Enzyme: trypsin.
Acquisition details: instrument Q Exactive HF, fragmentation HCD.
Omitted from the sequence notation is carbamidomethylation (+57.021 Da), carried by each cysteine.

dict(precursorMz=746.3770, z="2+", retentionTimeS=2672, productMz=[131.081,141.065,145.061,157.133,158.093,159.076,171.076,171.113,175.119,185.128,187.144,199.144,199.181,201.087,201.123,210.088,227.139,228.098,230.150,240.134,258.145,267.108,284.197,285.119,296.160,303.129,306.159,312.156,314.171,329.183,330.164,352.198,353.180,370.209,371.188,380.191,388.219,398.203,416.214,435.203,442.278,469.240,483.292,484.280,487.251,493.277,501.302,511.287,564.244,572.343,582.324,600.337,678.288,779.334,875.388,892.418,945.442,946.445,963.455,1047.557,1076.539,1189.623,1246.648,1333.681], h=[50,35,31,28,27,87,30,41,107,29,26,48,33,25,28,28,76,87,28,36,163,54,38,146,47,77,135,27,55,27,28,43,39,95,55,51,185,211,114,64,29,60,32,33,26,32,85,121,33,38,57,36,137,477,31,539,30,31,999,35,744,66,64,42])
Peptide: GTSGLLALTNEEMR, 99%
Molecular formula: C61H106N18O23S | Explained intensity: 82% | Bonds covered: 12 of 13 | Observed mass: 1490.739 Da | Order not fixed by the main ion series: G1-T2
Peak identities:
  131.08 a2
  141.07 b2-H2O
  145.06 SG internal
  157.13 LA-CO internal
  158.09 y1-NH3
  159.08 b2
  171.11 GL internal
  175.12 y1
  185.13 LA internal
  228.10 b3-H2O
  240.13 SGL-H2O internal
  258.15 SGL internal
  284.20 GLL internal
  285.12 b4-H2O
  303.13 b4
  306.16 y2
  329.18 LTN internal
  388.22 a5
  398.20 b5-H2O
  416.21 b5
  435.20 y3
  511.29 b6-H2O
  564.24 y4
  572.34 a7
  582.32 b7-H2O
  600.34 b7
  678.29 y5
  779.33 y6
  875.39 y7-NH3
  892.42 y7
  945.44 y8-H2O
  946.45 y8-H2O M+1
  963.46 y8
  1076.54 y9
  1189.62 y10
  1246.65 y11
  1333.68 y12